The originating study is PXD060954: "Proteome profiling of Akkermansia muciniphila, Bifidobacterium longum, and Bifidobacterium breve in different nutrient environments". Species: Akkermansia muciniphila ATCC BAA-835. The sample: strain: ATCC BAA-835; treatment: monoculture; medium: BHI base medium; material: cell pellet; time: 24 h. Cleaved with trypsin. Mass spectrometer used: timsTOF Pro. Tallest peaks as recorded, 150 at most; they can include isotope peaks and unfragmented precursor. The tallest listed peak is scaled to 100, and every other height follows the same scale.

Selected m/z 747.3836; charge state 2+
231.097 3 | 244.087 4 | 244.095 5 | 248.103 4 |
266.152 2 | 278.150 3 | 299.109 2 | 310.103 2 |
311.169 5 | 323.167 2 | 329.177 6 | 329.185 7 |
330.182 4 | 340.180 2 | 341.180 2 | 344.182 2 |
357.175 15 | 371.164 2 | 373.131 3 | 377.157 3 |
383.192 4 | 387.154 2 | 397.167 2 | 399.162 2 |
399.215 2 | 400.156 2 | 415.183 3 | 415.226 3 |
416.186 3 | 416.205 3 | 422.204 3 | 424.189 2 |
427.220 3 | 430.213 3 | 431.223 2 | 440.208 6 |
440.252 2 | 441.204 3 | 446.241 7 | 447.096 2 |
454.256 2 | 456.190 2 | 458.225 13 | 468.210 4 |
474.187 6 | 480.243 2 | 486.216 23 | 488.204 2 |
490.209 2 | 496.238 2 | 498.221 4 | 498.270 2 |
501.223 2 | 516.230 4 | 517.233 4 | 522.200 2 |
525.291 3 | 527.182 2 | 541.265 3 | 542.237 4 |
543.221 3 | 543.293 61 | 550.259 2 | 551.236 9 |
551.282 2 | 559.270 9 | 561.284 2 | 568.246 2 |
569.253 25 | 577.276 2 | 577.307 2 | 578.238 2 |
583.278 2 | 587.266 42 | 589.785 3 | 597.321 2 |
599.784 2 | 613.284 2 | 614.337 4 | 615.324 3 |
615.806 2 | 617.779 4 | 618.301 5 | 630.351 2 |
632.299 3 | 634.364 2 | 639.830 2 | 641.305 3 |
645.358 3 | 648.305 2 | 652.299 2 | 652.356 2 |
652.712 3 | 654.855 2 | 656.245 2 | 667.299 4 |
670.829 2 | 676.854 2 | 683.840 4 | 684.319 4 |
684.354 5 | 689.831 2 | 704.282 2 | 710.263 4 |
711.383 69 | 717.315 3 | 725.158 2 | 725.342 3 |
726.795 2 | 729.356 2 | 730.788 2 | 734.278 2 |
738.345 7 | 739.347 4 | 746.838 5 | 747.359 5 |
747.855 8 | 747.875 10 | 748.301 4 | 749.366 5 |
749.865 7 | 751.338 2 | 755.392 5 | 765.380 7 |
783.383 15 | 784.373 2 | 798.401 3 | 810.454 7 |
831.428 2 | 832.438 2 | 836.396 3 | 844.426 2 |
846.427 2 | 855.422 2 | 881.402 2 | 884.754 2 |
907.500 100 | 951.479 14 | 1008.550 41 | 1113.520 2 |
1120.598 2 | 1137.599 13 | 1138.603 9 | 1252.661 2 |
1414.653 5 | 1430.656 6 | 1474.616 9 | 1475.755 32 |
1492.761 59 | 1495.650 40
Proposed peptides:
#1 ADGLETPVPAPPAMK	99%
Calculated mass: 1492.7596 Da
Bond coverage: 10 of 14
Residues whose order the peaks leave open: A1-G3, P12-A13, M14-K15
Marked peaks: 231.097: int. ET | 244.095: b3 | 278.150: y2 | 344.182: int. LET | 357.175: b4 | 415.183: int. DGLE | 427.220: int. ETPV | 446.241: y4 | 454.256: y9^2 | 458.225: a5 | 468.210: b5-H2O | 486.216: b5 | 543.293: y5 | 559.270: a6 | 569.253: b6-H2O | 587.266: b6 | 614.337: y6 | 645.358: y13-H2O^2 | 684.319: b7 | 711.383: y7 | 755.392: a8 | 765.380: b8-H2O | 783.383: b8 | 810.454: y8 | 907.500: y9 | 951.479: b10 | 1008.550: y10 | 1137.599: y11 | 1138.603: y11 iso1